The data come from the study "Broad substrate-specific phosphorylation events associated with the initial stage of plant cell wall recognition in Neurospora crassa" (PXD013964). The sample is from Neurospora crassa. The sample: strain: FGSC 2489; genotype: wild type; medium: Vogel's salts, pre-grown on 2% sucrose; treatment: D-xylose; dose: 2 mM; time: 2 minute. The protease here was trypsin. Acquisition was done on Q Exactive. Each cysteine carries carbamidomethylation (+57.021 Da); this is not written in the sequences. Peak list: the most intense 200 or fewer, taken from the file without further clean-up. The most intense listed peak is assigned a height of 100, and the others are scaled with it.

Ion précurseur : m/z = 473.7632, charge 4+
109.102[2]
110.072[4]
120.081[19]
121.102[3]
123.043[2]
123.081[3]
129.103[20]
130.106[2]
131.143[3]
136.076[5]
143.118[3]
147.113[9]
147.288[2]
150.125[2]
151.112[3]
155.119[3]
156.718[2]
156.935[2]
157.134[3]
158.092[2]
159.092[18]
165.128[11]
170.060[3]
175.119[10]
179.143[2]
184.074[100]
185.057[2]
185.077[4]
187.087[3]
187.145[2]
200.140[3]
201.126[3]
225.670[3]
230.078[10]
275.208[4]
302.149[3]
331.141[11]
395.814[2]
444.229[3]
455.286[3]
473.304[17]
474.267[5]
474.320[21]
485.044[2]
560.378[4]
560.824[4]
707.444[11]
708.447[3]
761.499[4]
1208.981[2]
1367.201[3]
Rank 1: SGWLTNIADNIFTALKK (90%)
Mods: none | Chemical formula: C87H138N22O25 | Error: +1.8 ppm | Backbone bonds with an ion: 7 of 16 | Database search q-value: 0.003
Interpreted peaks: 129.10 y1-H2O | 120.08 imm F | 159.09 imm W | 331.14 b3 | 707.44 y6 | 147.11 y1 | 560.38 y5 | 275.21 y2 | 560.82 y10^2 | 708.45 y6 iso1 | 444.23 b4 | 130.11 y1-H2O iso1